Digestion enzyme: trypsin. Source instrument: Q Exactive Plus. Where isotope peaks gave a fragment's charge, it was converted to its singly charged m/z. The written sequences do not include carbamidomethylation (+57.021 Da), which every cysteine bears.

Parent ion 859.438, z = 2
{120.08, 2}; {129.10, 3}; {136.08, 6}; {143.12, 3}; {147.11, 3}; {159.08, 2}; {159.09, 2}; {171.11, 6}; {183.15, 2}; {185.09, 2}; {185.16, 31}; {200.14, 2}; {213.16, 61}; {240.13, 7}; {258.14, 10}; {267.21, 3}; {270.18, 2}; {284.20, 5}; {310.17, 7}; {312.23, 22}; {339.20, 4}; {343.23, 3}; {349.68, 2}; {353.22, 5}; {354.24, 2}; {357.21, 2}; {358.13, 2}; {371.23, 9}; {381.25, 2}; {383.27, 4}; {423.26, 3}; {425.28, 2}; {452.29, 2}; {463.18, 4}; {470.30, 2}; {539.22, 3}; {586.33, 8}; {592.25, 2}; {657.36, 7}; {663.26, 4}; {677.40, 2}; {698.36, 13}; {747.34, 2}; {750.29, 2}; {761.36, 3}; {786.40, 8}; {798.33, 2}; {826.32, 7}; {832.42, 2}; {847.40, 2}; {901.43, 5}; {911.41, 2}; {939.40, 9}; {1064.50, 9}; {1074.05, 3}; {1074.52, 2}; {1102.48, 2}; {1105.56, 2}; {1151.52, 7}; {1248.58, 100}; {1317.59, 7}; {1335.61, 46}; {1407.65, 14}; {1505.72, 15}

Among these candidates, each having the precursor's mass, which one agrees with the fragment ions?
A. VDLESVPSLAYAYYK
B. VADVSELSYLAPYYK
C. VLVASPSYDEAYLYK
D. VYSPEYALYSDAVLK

Candidate C: VLVASPSYDEAYLYK. Looking at matched b and y ions, we get 2 for A, 3 for B, 16 for C and 1 for D.

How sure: 99%
Fragment annotation:
129.10 → y1-H2O
136.08 → Imm-Y
143.12 → int. VA-CO
147.11 → y1
159.08 → int. AS
171.11 → int. VA
185.09 → int. SP
185.16 → a2
213.16 → b2
240.13 → int. VAS-H2O
258.14 → int. VAS
284.20 → int. LVA
310.17 → y2
312.23 → b3
371.23 → int. LVAS
383.27 → b4
423.26 → y3
452.29 → b5-H2O
463.18 → int. PSYD
470.30 → b5
586.33 → y4
657.36 → y5
786.40 → y6
901.43 → y7
1064.50 → y8
1151.52 → y9
1248.58 → y10
1317.59 → y11-H2O
1335.61 → y11
1505.72 → y13